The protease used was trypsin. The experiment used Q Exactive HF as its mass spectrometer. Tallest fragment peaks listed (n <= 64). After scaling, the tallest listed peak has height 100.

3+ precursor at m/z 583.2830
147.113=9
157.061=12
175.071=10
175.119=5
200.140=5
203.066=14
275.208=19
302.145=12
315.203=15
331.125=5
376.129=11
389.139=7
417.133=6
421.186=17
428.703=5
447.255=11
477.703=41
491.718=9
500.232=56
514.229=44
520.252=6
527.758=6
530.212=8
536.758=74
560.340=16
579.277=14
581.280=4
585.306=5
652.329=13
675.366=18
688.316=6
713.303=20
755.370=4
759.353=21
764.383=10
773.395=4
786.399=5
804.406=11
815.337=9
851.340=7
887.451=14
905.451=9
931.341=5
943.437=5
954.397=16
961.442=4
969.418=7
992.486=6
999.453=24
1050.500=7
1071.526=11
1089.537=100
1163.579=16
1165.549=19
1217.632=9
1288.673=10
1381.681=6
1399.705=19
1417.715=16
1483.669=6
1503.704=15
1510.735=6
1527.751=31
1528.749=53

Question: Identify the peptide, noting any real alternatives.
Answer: SDQEAKPSTEDLGDKK [firm, 99%]

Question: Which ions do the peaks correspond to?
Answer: 147.113 (y1), 175.071 (a2), 200.140 (int. AK), 203.066 (b2), 275.208 (y2), 331.125 (b3), 447.255 (y4), 530.212 (int. PSTED), 536.758 (y10-NH3++), 560.340 (y5), 675.366 (y6), 764.383 (y14-H2O++), 773.395 (y14++), 786.399 (y7-H2O), 804.406 (y7), 887.451 (y8-H2O), 905.451 (y8), 992.486 (y9), 1071.526 (y10-H2O), 1089.537 (y10), 1217.632 (y11), 1288.673 (y12), 1399.705 (y13-H2O), 1417.715 (y13), 1527.751 (y14-H2O), 1528.749 (y14-NH3)
Further peaks fit a co-eluting peptide: DYKAEEDPAK (2+), giving 315.203 (y3), 688.316 (y6), 759.353 (y7), 851.340 (b7)